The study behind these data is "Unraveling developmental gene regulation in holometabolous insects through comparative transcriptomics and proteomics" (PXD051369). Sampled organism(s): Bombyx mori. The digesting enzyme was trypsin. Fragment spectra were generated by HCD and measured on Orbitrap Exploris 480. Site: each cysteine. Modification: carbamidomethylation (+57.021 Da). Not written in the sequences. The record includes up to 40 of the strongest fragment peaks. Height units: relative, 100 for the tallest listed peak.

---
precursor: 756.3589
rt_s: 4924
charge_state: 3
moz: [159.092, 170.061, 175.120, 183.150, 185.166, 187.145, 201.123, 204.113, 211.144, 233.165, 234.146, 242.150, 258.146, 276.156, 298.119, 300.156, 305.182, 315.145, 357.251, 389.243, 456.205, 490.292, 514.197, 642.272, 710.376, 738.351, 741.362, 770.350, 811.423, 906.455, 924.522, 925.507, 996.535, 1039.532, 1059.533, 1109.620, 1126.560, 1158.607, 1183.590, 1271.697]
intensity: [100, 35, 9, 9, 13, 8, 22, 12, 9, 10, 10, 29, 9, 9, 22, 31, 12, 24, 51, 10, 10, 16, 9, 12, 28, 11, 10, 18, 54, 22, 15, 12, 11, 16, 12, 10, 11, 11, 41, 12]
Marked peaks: 276.16 y2+ +EK | 389.24 y3+ +L | 490.29 y4+ +T | 710.38 y6+ +GY | 811.42 y7+ +T | 1039.53 y9+ +DI | 1126.56 y10+ +S | 1183.59 y11+ +G | 315.15 b2+ +WQ | 770.35 b6+ | 258.15 y2-H2O+ | 298.12 b2-NH3+ | 514.20 PDDW internal | 159.09 imm W
Rank 1: WQKPDDWQGSDITGYTLEK, 99%
Elemental formula: C102H147N25O34
Calculated monoisotopic mass: 2266.0542 Da
Matched intensity: 47%
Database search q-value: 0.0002
Residues whose order the peaks leave open: W1-Q2, K3-D6, W7-Q8, D11-I12, G14-Y15, E18-K19